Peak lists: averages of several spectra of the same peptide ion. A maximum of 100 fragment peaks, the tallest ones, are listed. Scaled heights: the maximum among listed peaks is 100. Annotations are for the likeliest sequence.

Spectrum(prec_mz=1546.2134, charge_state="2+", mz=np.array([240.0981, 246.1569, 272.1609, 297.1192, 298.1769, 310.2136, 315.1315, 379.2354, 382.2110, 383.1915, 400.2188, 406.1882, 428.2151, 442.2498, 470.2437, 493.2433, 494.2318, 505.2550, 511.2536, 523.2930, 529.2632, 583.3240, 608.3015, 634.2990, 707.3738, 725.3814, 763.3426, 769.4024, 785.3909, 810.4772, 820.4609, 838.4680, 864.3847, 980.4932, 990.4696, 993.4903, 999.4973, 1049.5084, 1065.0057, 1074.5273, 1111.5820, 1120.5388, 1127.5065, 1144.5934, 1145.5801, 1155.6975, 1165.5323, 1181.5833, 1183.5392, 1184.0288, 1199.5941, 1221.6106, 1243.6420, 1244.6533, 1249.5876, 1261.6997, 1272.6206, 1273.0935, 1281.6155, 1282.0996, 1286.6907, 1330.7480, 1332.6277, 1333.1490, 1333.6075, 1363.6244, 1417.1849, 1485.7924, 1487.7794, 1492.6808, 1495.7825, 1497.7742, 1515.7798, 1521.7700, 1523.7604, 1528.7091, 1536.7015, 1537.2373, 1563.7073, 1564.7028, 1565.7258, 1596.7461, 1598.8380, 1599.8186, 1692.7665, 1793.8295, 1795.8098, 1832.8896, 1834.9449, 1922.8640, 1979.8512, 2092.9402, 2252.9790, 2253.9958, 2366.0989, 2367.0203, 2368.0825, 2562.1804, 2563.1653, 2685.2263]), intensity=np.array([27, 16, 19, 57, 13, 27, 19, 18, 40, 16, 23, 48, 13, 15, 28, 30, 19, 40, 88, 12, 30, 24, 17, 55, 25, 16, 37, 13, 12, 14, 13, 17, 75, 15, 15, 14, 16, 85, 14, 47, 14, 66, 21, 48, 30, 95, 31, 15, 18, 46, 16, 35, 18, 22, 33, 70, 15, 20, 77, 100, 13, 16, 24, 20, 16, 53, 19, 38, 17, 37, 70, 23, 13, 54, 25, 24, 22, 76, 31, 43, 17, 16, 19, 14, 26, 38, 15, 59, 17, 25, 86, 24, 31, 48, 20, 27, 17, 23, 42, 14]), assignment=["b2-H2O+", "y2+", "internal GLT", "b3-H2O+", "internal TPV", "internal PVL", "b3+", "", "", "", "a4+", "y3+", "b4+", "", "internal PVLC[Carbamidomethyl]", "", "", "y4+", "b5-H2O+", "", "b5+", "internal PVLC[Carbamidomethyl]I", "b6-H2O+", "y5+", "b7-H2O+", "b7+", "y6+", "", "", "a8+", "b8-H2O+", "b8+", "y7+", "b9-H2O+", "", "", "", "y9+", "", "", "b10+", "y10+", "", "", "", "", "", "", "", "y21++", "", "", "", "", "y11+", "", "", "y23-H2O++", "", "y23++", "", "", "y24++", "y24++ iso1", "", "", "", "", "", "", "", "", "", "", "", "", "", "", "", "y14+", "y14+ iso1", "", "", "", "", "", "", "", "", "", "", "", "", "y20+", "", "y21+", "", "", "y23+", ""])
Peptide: EQGLTPVLC[Carbamidomethyl]IGETEAEN[Deamidated]EAGKTEEVC[Carbamidomethyl]AR - 0.99
Chemical formula: C126H207N35O51S2
Intensity explained: 43%
Bond coverage: 16 of 27
From protein: Triosephosphate isomerase (tpiA, P0A858)
Taxon: Escherichia coli
Order taken from the database: E1-G3, P6-V7, C9-I10, G11-E14, A15-N17, G20-K21, A27-R28

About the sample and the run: The specimen is from Escherichia coli. Fragmentation | HCD.